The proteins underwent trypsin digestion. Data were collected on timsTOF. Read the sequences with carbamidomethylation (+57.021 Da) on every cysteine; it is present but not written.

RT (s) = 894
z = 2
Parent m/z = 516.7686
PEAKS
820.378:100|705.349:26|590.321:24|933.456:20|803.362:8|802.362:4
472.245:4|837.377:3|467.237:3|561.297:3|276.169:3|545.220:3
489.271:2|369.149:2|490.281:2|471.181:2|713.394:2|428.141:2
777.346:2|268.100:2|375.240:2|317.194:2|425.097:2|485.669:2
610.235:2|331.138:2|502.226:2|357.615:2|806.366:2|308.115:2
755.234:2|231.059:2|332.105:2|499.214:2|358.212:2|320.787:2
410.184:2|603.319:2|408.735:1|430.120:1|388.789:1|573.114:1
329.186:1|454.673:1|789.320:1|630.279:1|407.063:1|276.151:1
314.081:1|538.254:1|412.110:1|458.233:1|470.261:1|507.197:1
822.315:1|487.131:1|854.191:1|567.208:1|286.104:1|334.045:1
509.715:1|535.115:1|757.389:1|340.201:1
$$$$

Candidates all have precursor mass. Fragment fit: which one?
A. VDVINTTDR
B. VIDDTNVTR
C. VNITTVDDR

B.

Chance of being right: 0.99
Assigned peaks:
y2 276.169
y3 375.240
y4 489.271
y5 590.321
y6 705.349
y7 820.378
y8 933.456
y8(2+) 467.237
y3-NH3 358.212
y4-NH3 472.245
y7-H2O 802.362
y7-NH3 803.362
y8-H2O(2+) 458.233
internal DD 231.059
internal DDT 332.105